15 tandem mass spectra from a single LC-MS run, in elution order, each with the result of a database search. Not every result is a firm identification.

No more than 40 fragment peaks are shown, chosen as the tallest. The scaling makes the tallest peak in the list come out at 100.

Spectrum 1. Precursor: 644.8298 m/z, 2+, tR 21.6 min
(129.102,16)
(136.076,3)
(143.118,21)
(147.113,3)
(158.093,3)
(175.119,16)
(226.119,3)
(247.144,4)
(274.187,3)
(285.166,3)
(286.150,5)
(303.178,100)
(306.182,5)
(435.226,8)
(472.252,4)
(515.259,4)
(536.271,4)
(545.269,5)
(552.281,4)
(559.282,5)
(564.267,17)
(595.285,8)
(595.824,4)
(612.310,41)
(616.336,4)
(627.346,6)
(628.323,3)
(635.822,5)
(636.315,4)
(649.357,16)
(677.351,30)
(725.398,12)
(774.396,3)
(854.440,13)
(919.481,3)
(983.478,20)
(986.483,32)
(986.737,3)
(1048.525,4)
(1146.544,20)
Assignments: none made
Potential peptides: unidentified

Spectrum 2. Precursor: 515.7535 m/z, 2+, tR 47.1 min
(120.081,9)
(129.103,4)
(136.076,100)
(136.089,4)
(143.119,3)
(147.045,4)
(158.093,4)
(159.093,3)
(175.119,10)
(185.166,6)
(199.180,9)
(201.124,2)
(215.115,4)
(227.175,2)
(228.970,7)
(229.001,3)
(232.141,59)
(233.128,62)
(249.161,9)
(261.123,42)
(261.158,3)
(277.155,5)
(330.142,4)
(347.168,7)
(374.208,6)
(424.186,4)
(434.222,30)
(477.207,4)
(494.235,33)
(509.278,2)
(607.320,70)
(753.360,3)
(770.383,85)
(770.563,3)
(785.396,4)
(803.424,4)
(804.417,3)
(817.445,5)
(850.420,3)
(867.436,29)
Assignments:
175.119: y1
232.141: y2
347.168: y3
494.235: y4
607.320: y5
770.383: y6
867.436: y7
434.222: y7²⁺
261.123: b2
424.186: b3
158.093: y1-NH3
215.115: y2-NH3
330.142: y3-NH3
477.207: y4-NH3
753.360: y6-NH3
233.128: a2
249.161: internal YL-CO
261.158: internal LF
277.155: internal YL
374.208: internal PYL
120.081: imm(F)
136.076: imm(Y)
Potential peptides:
1) YPYLFDGR [99%]

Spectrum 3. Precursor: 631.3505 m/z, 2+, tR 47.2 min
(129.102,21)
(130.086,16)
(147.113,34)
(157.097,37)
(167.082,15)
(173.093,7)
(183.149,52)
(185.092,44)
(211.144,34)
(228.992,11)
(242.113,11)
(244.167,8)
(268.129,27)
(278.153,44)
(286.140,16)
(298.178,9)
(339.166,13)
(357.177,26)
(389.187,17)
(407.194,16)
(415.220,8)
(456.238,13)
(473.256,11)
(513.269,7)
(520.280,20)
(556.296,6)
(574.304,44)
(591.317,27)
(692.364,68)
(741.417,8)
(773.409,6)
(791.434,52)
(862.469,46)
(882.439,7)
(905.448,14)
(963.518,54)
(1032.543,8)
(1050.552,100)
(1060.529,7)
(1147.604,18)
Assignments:
147.113: y1
278.153: y2
407.194: y3
520.280: y4
591.317: y5
692.364: y6
791.434: y7
862.469: y8
963.518: y9
1050.552: y10
1147.604: y11
574.304: y11²⁺
211.144: b2
298.178: b3
741.417: b8
129.102: y1-H2O
130.086: y1-NH3
389.187: y3-H2O
473.256: y9-H2O²⁺
1032.543: y10-H2O
183.149: a2
157.097: internal PS-CO
167.082: internal PS-H2O
173.093: internal TA
185.092: internal PS
268.129: internal PST-H2O
286.140: internal PST
357.177: internal PSTA
415.220: internal TALE
Potential peptides:
1) LPSTAVTALEMK at M+1 [99%]

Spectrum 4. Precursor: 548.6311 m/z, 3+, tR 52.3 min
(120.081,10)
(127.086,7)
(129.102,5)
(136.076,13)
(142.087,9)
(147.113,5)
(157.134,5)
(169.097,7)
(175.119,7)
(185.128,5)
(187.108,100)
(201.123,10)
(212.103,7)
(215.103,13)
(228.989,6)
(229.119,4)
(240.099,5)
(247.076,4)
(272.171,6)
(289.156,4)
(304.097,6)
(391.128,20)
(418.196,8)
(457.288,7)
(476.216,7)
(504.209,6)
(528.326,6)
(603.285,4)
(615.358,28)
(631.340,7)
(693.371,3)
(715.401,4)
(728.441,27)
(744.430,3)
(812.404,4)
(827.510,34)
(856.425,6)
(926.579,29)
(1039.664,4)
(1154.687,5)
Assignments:
175.119: y1
272.171: y2
457.288: y4
528.326: y5
615.358: y6
728.441: y7
827.510: y8
926.579: y9
1039.664: y10
1154.687: y11
715.401: y14²⁺
215.103: b2
187.108: a2
201.123: internal IS
229.119: internal DI
247.076: internal MD
304.097: internal GMD
391.128: internal SGMD
Potential peptides:
1) DVSGMDIVVISAGKPR [99%]

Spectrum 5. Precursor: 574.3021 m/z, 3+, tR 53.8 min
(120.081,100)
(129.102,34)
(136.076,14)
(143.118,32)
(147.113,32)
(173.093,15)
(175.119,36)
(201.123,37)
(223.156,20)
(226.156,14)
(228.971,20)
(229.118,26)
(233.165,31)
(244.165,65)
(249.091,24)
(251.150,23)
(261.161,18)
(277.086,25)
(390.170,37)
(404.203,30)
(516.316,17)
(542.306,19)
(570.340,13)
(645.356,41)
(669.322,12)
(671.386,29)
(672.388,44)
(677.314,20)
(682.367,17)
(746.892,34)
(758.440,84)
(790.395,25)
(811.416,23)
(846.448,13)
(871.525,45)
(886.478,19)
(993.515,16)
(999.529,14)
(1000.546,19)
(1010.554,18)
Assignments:
147.113: y1
682.367: y11²⁺
746.892: y12²⁺
811.416: y13²⁺
229.118: b2
129.102: y1-H2O
201.123: a2
120.081: imm(F)
Potential peptides:
1) VEEVE(me)RFFEANPIK [10%]
2) VEEVERFFE(me)ANPIK [10%]
3) VEEVER(me)FFEANPIK [10%]
4) none of these [70%]

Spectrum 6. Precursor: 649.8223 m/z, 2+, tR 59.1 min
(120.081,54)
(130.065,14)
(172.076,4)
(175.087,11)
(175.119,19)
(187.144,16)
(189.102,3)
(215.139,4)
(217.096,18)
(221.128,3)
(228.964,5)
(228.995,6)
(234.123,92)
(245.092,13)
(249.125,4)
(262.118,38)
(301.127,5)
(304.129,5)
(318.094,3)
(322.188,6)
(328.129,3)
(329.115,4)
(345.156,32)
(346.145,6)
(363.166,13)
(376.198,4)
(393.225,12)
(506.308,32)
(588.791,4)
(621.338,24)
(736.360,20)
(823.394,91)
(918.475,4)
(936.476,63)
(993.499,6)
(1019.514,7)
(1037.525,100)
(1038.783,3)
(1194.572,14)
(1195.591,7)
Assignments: none made
Potential peptides: no confident match

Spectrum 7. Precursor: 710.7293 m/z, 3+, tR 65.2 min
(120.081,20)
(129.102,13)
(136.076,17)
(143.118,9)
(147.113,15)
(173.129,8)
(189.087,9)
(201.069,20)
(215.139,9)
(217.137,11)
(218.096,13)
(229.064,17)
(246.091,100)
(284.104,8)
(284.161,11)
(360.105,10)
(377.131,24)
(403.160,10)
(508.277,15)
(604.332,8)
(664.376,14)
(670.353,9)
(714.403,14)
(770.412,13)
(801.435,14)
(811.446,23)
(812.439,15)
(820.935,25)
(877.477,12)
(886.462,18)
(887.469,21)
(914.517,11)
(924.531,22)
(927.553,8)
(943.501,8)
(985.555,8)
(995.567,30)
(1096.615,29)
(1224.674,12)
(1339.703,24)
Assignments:
147.113: y1
714.403: y6
801.435: y7
914.517: y8
985.555: y9
927.553: b9
129.102: y1-H2O
Potential peptides:
1) GK(me)EVTLTIAM(ox)AAISPLIEDK [25%]
2) GKE(me)VTLTIAM(ox)AAISPLIEDK [10%]
3) none of these [65%]

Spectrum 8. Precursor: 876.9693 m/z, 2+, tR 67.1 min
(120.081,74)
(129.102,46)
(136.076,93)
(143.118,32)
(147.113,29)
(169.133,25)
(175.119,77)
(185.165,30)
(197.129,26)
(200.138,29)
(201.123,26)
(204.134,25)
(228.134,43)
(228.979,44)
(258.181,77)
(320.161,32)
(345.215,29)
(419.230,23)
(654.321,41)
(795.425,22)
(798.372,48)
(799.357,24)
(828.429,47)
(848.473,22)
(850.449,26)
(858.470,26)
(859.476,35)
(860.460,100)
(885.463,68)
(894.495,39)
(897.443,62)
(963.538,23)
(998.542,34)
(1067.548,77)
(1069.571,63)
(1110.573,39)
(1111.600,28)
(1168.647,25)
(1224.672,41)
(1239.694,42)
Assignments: none made
Potential peptides: none found

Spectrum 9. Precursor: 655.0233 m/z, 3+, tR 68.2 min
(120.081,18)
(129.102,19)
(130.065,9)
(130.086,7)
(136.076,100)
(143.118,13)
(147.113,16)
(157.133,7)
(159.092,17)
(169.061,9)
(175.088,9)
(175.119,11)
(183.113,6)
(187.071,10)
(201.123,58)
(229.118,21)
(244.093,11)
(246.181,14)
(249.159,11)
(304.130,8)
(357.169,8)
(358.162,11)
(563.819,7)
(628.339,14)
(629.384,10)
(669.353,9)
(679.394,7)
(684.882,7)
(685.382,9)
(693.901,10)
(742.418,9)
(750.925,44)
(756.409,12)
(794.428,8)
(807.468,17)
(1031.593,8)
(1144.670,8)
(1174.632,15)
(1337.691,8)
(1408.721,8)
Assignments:
147.113: y1
246.181: y2
1031.593: y8
1144.670: y9
629.384: y10²⁺
693.901: y11²⁺
750.925: y12²⁺
807.468: y13²⁺
187.071: b2
129.102: y1-H2O
130.086: y1-NH3
685.382: y11-NH3²⁺
742.418: y12-NH3²⁺
169.061: b2-H2O
201.123: internal EV-CO
229.118: internal EV
244.093: internal NE
136.076: imm(Y)
Potential peptides:
1) EGYINELLTK(me)LYHEVK [65%]
2) EGYINELLTKLYHE(me)VK [20%]
3) none of these [15%]

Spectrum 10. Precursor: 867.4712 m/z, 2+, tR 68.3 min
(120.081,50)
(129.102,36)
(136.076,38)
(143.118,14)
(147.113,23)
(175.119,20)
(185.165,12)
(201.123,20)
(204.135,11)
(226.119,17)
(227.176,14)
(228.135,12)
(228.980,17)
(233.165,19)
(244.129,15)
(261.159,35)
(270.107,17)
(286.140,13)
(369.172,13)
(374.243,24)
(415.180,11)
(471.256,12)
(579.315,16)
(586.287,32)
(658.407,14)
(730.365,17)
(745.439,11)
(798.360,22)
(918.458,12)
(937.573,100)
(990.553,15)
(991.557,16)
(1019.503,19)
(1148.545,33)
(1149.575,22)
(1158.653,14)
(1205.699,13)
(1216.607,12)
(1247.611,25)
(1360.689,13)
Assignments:
175.119: y1
730.365: y6
918.458: y8
1019.503: y9
1148.545: y10
1247.611: y11
1360.689: y12
261.159: b2
374.243: b3
233.165: a2
286.140: internal TSP
120.081: imm(F)
Potential peptides:
1) FLLLVETTSPSED(me)LR [55%]
2) FLLLVETTSPSE(me)DLR [30%]
3) none of these [15%]

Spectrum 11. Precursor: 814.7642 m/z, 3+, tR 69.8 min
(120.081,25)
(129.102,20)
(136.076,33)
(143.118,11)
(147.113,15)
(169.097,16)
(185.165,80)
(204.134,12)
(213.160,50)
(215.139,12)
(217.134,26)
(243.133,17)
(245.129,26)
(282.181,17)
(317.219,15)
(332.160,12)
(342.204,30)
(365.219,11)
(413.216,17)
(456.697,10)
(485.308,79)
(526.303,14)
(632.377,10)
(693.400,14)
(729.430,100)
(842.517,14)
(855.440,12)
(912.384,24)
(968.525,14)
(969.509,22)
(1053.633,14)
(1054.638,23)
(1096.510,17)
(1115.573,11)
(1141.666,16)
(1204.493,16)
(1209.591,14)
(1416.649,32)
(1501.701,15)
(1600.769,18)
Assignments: none made
Potential peptides: unknown

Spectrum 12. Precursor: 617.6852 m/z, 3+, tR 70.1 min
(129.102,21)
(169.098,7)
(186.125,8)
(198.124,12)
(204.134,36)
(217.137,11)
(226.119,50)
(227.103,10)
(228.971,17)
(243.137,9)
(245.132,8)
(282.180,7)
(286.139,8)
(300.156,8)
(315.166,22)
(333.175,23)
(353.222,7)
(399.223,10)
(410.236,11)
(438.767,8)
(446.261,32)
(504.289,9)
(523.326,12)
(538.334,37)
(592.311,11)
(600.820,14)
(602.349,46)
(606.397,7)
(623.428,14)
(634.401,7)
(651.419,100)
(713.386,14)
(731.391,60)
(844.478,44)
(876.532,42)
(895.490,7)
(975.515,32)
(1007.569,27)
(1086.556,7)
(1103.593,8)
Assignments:
204.134: y2
333.175: y3
446.261: y4
602.349: y6
731.391: y7
844.478: y8
975.515: y9
1103.593: y10
600.820: y11²⁺
538.334: b5
651.419: b6
876.532: b8
438.767: b8²⁺
1007.569: b9
504.289: b9²⁺
129.102: y1-H2O
186.125: y2-H2O
315.166: y3-H2O
713.386: y7-H2O
1086.556: y10-NH3
592.311: y11-NH3²⁺
634.401: b6-NH3
623.428: a6
198.124: internal PQ-CO
217.137: internal MI-CO
226.119: internal PQ
245.132: internal MI
286.139: internal EGV
300.156: internal IEG
399.223: internal IEGV
Potential peptides:
1) K(me)PGLQIPQMIEGVLEGK [65%]
2) none of these [35%]

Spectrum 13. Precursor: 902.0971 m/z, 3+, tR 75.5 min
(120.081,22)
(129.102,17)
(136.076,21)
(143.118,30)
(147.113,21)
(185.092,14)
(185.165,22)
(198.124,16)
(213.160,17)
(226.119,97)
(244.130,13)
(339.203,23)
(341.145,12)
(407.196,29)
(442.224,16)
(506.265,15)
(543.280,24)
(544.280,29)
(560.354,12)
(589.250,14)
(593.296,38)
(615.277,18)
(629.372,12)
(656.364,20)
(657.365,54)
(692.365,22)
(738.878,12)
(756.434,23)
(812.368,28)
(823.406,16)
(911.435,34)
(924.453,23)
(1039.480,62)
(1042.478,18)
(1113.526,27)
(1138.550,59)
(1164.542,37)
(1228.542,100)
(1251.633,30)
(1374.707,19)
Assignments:
147.113: y1
407.196: y3
506.265: y4
593.296: y5
692.365: y6
823.406: y7
924.453: y8
1039.480: y9
1138.550: y10
1251.633: y11
738.878: y13²⁺
812.368: b6
911.435: b7
1042.478: b8
1228.542: b10
129.102: y1-H2O
1164.542: b10-CH4SO
185.165: internal LV-CO
198.124: internal PQ-CO
213.160: internal LV
226.119: internal PQ
339.203: internal PQL
341.145: internal DPQ
136.076: imm(Y)
Potential peptides:
1) MYK(me)LM(ox)DVMADPQLVDTMVSVMEK [40%]
2) MYKLM(ox)D(me)VMADPQLVDTMVSVMEK [25%]
3) M(ox)YK(me)LMDVMADPQLVDTMVSVMEK [20%]
4) none of these [15%]

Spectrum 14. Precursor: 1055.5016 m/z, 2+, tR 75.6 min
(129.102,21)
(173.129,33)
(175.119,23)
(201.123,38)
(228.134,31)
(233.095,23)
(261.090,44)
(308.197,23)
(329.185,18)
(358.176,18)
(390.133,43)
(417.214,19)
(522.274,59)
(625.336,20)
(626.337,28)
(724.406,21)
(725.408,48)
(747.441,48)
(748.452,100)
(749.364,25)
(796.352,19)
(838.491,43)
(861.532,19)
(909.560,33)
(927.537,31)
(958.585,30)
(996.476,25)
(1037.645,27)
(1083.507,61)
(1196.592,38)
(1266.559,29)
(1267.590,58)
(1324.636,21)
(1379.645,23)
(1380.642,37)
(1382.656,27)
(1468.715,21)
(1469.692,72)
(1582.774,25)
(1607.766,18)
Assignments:
522.274: y4
261.090: b2
390.133: b3
129.102: y1-H2O
233.095: a2
Potential peptides:
1) MEELNLLDLEC(cam)PEPFMK at M+2 [40%]
2) none of these [60%]

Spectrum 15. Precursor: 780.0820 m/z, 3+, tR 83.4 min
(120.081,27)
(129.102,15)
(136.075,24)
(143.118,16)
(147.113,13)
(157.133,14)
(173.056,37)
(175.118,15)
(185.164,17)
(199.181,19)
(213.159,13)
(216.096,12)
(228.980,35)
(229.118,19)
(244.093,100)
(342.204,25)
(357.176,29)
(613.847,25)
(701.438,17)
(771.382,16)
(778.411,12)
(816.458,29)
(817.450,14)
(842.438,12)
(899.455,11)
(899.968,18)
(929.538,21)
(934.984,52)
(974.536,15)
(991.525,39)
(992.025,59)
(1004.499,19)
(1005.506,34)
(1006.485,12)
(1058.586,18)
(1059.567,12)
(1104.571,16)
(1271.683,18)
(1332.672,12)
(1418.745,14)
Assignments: none made
Potential peptides: unassigned

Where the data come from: Conditions of this sample: organism: Metallosphaera javensis; material: whole cells; treatment: none (host monoculture). The digesting enzyme was trypsin. Recorded with HCD fragmentation (instrument: Orbitrap Exploris 480).